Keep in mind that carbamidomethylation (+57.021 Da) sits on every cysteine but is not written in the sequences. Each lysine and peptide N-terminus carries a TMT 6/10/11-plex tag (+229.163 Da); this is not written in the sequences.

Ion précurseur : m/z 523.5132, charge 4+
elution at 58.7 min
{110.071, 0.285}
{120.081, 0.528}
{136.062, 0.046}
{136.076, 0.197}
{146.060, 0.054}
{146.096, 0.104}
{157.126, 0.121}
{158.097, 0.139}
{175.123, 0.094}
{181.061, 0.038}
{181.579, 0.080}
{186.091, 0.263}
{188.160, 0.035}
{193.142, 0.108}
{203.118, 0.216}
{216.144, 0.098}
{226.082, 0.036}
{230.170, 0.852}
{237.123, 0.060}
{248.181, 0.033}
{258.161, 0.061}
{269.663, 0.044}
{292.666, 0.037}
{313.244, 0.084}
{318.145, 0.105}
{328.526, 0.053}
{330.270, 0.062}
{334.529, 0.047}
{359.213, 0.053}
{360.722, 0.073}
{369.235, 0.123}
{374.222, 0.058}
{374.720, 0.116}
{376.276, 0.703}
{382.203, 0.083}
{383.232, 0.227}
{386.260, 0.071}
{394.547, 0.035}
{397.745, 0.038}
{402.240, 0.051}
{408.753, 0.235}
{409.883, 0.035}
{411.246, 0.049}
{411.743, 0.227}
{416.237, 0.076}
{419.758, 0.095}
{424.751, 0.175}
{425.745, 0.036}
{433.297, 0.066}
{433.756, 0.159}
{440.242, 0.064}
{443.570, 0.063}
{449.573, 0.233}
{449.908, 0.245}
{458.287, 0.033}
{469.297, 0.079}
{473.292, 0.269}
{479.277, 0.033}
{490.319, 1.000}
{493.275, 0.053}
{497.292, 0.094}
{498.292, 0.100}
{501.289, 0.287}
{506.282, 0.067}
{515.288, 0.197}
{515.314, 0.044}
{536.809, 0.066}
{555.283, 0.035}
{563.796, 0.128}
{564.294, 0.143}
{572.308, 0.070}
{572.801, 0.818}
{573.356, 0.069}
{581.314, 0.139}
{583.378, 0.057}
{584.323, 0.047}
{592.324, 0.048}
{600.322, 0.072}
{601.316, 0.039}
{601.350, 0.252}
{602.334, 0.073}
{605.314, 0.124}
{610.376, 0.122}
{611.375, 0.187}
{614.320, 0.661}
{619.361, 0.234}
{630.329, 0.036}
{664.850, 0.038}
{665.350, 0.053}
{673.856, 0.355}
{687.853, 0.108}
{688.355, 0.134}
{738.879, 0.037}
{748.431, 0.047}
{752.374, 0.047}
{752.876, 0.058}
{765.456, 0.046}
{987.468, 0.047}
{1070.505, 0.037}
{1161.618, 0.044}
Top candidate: ERIHTYDT[Phospho]FENK (confidence 60%); else ERIHT[Phospho]YDTFENK (confidence 35%)
Protein match: SET domain protein, putative (PF3D7_0403900, Q8I1Z0) | Organism: Plasmodium falciparum
Assigned peaks, assuming the first: {"376.276": "y(1)", "490.319": "y(2)", "619.361": "y(3)", "359.213": "b(1)", "515.314": "b(2)", "258.161": "b(2)^2", "765.456": "b(4)", "383.232": "b(4)^2", "433.756": "b(5)^2", "515.288": "b(6)^2", "572.801": "b(7)^2", "382.203": "b(7)^3", "473.292": "y(2)-NH3", "601.350": "y(3)-H2O", "602.334": "y(3)-NH3", "498.292": "b(2)-NH3", "611.375": "b(3)-NH3", "748.431": "b(4)-NH3", "374.720": "b(4)-NH3^2", "424.751": "b(5)-H2O^2", "506.282": "b(6)-H2O^2", "563.796": "b(7)-H2O^2", "614.320": "b(8)-H3PO4^2", "687.853": "b(9)-H3PO4^2", "752.374": "b(10)-H3PO4^2", "110.071": "imm(H)", "120.081": "imm(F)", "136.076": "imm(Y)", "230.170": "intact tag", "564.294": "b(7)-H2O^2+i", "688.355": "b(9)-H3PO4^2+i", "752.876": "b(10)-H3PO4^2+i"}

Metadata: Source species: Plasmodium falciparum 3D7. Sample conditions: strain: 3D7 DiCre PP7-HA:loxP; material: schizonts (saponin-lysed parasite pellet); medium: RPMI 1640 with Albumax II in human erythrocytes; extract: SMOAC phosphopeptide enrichment, basic reversed-phase fractionation; tmt channels: vehicle (DMSO) vs rapamycin-induced PP7 disruption, 5 each; fraction: fraction 4. The proteins underwent trypsin digestion. Measured on Orbitrap Eclipse (HCD).